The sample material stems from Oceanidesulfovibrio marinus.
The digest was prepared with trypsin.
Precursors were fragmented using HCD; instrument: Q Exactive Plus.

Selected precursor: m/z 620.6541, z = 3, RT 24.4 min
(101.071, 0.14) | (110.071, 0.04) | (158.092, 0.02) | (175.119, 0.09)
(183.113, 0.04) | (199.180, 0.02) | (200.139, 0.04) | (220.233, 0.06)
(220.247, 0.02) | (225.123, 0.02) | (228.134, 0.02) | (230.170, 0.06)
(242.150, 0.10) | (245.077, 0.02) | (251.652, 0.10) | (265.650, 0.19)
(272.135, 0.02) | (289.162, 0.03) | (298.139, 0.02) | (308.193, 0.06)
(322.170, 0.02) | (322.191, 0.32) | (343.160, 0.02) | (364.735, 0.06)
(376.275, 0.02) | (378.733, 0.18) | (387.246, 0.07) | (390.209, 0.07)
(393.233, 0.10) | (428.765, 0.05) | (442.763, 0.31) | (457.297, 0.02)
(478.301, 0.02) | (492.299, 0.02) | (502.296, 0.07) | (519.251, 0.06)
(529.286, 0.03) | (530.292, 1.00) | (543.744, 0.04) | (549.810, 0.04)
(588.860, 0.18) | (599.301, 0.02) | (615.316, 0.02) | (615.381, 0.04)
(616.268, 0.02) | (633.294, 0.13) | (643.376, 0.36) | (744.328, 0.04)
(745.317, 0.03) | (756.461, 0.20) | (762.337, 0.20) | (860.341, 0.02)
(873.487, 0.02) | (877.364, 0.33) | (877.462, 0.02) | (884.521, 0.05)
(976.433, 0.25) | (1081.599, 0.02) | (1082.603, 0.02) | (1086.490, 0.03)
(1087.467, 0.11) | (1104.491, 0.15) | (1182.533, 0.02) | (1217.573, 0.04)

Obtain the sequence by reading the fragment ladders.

Neutral mass 1858.940 Da (precursor m/z 620.6541, 3+).

y series | from C-terminus | start H2O + H+ (19.018):
y1 175.119: +156.101 = R
y2 289.162: +114.043 = N
y3 390.209: +101.047 = T
y4 519.251: +129.042 = E
y5 633.294: +114.043 = N
y6 762.337: +129.043 = E
y7 877.364: +115.027 = D
y8 976.433: +99.069 = V
y9 1104.491: +128.058 = Q
y10 1217.573: +113.082 = L/I
The last y ion falls 642.37 short of MH+, which corresponds to a gap that this step does not resolve

b fragments, read from the N-terminus, starting with one proton (1.007):
b1 393.233: +392.226 = Y with the terminal +229.16
b2 530.292: +137.059 = H
b3 643.376: +113.084 = L/I
b4 756.461: +113.085 = L/I
b5 884.521: +128.060 = Q

Peptide matched to the spectrum: (tmt)-YHILQVDENETNR, computed mass 1858.938 Da. Caveat: nothing in these steps tells L from I.

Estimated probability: 99%
Peak identities:
  175.12 y1
  289.16 y2
  390.21 y3
  519.25 y4
  633.29 y5
  762.34 y6
  877.36 y7
  976.43 y8
  1104.49 y9
  1217.57 y10
  393.23 b1
  530.29 b2
  265.65 b2(2+)
  643.38 b3
  322.19 b3(2+)
  756.46 b4
  378.73 b4(2+)
  884.52 b5
  442.76 b5(2+)
  492.30 b6(2+)
  549.81 b7(2+)
  158.09 y1-NH3
  272.14 y2-NH3
  616.27 y5-NH3
  744.33 y6-H2O
  745.32 y6-NH3
  860.34 y7-NH3
  1087.47 y9-NH3
  543.74 y9-H2O(2+)
  502.30 a2
  615.38 a3
  200.14 internal QV-CO
  228.13 internal QV
  242.15 internal LQ
  245.08 internal DE
  343.16 internal QVD
  101.07 imm. Q
  110.07 imm. H
  230.17 intact tag